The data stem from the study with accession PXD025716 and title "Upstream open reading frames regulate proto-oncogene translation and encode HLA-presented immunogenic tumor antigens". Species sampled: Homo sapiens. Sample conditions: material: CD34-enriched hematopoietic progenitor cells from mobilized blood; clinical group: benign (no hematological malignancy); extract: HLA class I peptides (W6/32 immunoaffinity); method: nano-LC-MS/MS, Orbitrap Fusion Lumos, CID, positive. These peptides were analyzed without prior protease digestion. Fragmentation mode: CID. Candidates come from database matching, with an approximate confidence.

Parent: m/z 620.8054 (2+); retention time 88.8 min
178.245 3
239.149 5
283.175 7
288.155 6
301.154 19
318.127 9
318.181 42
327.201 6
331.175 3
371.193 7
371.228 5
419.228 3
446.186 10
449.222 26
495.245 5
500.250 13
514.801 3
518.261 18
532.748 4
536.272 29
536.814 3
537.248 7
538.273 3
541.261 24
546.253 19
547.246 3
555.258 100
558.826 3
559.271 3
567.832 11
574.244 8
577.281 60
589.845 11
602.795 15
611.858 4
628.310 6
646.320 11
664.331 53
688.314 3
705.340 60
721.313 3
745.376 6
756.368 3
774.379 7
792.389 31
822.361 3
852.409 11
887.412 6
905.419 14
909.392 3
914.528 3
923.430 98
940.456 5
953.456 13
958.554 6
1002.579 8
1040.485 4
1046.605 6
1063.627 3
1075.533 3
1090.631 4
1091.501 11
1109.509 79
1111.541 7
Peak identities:
923.430 b8
1109.509 b9
577.281 y4
705.340 y5
664.331 b6
318.181 y2
792.389 b7
536.272 b5
449.222 y3
518.261 b5-H2O
905.419 b8-H2O
953.456 y7
1091.501 b9-H2O
852.409 y6
646.320 b6-H2O
446.186 internal QMW
318.127 internal MW
574.244 internal QQMW
774.379 b7-H2O
371.193 b4-H2O
288.155 b3
1040.485 y8
688.314 y5-NH3
559.271 y4-H2O
First choice: SLSTFQQMWI
Probability correct: 0.99
PTMs: none
Formula: C57H85N13O16S
Intensity explained: 63%
Bond coverage: 8 of 9
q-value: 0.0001
Residues whose order the peaks leave open: S1-L2